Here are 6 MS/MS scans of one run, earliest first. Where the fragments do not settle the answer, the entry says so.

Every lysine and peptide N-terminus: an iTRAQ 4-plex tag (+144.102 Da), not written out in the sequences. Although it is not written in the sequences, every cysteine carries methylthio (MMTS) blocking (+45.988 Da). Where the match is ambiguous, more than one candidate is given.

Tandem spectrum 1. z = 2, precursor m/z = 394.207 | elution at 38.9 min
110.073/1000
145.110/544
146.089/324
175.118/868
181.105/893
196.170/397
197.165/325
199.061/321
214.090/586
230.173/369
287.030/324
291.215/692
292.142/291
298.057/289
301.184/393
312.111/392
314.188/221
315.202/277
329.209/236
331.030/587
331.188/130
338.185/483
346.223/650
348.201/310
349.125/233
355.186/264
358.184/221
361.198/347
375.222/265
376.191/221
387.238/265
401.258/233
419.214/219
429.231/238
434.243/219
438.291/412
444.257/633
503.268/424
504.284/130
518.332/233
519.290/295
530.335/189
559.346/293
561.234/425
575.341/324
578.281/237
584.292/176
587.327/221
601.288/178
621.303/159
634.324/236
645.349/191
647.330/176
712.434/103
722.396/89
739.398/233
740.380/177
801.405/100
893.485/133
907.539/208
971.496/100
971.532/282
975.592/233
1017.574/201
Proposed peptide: unidentified

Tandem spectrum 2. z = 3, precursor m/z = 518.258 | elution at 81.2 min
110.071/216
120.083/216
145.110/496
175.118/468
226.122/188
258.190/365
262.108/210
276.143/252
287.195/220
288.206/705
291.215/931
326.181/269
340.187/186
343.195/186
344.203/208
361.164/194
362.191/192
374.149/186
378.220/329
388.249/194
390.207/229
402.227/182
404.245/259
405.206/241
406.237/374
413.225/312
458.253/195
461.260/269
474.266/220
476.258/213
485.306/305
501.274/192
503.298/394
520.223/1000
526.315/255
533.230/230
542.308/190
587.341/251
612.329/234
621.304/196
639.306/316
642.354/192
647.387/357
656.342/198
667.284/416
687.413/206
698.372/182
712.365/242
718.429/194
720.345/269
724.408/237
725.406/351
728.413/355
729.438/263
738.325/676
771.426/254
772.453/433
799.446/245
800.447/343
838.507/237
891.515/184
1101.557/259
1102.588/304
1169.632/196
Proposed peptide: MEDFAPAGAIDK
Posterior probability: 0.85
Explained intensity: 25%
Marked peaks: 120.08 = Imm-F, 145.11 = cleaved tag, 291.22 = y1, 406.24 = y2, 520.22 = b3, 647.39 = y5, 667.28 = b4, 718.43 = y6, 738.33 = b5

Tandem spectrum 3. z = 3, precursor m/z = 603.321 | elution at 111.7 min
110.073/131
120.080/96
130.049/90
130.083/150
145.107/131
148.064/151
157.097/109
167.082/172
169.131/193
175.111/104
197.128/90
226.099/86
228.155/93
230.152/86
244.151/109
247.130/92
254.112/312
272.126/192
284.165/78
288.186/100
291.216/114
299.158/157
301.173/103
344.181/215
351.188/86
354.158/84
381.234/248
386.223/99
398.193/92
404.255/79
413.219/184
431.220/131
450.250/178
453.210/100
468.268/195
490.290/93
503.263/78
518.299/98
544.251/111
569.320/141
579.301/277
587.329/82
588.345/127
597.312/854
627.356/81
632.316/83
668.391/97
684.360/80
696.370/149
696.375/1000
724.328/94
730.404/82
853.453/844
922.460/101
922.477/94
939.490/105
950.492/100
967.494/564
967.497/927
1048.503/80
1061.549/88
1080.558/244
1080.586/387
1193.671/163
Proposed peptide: no reliable match

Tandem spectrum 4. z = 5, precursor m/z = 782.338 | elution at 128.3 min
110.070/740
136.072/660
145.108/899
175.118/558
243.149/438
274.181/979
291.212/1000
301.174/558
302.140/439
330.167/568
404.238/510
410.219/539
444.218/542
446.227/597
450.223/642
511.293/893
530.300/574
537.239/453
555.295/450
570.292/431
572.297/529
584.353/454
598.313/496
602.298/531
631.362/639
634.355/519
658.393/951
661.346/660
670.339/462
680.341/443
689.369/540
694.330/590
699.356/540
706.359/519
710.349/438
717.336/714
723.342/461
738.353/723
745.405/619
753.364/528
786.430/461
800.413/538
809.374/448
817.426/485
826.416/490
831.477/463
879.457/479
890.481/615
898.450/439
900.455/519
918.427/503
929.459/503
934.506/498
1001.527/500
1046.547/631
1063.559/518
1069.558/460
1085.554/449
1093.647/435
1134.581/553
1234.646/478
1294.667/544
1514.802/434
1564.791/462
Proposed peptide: no peptide assigned

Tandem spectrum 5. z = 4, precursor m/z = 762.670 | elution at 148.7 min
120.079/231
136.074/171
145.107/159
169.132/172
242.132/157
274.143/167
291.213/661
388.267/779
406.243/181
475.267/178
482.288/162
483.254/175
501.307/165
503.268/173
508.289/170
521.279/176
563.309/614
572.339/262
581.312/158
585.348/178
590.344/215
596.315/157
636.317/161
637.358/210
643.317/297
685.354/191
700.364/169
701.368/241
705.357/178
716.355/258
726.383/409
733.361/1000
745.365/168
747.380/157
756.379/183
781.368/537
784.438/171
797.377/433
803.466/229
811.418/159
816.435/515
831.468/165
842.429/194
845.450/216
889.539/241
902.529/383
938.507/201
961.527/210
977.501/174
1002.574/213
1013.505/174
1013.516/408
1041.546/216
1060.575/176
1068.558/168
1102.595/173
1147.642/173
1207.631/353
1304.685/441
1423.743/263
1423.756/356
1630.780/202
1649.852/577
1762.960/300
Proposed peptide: none found

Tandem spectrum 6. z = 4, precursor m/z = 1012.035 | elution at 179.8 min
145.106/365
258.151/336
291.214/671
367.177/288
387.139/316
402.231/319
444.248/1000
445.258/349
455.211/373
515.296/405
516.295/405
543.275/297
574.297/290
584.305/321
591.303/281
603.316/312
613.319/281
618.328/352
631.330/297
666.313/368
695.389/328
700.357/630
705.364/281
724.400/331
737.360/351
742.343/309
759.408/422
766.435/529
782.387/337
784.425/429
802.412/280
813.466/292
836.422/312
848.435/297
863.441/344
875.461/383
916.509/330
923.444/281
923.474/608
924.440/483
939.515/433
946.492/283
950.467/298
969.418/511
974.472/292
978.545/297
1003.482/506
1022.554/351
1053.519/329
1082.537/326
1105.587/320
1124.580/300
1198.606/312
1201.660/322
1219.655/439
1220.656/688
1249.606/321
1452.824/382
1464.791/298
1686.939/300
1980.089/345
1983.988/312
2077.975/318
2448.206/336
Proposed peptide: unknown

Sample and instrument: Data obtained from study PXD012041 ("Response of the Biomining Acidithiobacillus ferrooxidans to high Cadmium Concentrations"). The sample is from Acidithiobacillus ferrooxidans ATCC 53993. Recorded for this sample: strain: ATCC 53993; material: cells; itraq mix: control (114), adapted to 100 mM CdSO4 (115), 60 min shock in 75 mM CdSO4 (116). Digestion of the proteins employed trypsin. The spectra were recorded on TripleTOF 5600.